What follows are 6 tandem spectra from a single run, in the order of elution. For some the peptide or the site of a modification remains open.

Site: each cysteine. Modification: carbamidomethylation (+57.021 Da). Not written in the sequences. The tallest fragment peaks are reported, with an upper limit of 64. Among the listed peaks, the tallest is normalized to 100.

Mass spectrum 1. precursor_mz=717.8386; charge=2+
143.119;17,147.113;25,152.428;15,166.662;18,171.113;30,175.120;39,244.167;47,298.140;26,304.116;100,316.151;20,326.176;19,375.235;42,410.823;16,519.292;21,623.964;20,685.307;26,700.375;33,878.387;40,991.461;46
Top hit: DSIQLDEDSERK (strong)
Theoretical neutral mass: 1433.6634 Da | Mass error: -0.5 ppm | Bond coverage: 4 of 11 | Protein's organism: Bos taurus
Identified fragments: y1 147.11 | y4 519.29 | y7 878.39 | b3 316.15 | b3-H2O 298.14

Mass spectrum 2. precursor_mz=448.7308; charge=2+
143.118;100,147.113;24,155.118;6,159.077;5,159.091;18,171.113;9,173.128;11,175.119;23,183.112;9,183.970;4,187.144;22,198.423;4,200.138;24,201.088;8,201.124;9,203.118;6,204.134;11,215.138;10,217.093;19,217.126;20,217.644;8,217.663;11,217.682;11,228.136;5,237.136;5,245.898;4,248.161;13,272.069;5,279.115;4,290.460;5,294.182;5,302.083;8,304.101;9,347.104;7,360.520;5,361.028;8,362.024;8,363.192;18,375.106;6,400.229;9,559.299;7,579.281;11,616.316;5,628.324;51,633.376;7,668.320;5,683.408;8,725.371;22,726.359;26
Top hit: AVFMAETK (weak)
Identified fragments: y1 147.11 | y2 248.16 | y5 579.28 | b2 171.11 | a2 143.12

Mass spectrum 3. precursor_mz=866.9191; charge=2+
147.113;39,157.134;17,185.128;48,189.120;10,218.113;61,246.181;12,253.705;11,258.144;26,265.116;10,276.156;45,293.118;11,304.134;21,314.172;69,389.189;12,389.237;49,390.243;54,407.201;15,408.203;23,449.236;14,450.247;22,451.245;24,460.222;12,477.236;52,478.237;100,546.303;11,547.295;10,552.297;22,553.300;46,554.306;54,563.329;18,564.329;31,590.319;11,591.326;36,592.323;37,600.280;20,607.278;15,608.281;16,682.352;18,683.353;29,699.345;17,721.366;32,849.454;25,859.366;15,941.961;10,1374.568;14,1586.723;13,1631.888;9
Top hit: DRVNDVCTNGQDLVK (moderate)
Identified fragments: y1 147.11 | y2 246.18 | b5 600.28 | b6 699.35 | b7 859.37 | b12 1374.57 | b14 1586.72

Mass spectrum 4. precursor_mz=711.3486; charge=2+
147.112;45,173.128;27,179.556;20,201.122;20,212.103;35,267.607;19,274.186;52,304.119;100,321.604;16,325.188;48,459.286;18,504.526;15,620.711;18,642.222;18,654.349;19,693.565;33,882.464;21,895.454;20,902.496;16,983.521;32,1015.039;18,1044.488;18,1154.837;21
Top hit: no confident match

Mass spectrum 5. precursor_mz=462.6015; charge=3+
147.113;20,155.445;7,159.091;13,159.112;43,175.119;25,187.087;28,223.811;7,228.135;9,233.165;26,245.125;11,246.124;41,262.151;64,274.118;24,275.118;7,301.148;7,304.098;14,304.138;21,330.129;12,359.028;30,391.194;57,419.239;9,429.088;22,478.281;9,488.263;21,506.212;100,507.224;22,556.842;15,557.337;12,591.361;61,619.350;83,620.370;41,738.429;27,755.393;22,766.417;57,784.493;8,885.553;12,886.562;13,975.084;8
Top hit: SWVQTLRPLSAK (moderate)
Identified fragments: y1 147.11 | y8 885.55 | y10++ 556.84 | b2 274.12 | a2 246.12 | immonium W 159.09 | y8 iso1 886.56

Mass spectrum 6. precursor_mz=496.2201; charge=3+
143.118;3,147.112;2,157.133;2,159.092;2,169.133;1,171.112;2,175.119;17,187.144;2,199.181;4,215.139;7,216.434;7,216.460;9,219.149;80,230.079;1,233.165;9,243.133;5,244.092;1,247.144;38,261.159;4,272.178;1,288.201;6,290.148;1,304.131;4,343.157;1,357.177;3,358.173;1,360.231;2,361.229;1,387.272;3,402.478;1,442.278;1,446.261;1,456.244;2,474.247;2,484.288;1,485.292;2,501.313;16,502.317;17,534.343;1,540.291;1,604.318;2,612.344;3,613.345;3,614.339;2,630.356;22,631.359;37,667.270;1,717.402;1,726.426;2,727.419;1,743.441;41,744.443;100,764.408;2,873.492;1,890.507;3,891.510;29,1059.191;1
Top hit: not identified
Part of the spectrum fits: VFLENVIR/2 at m/z 495.29, with y1 175.12 | b2 247.14 | y2 288.20 | b3 360.23 | y3 387.27 | y4 501.31 | y5 630.36 | y6 743.44 | y7 890.51

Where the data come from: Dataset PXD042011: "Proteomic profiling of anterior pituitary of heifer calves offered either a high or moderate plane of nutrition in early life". The sample was taken from Bos taurus. Enzyme: trypsin. Acquisition details: instrument Q Exactive HF, fragmentation HCD.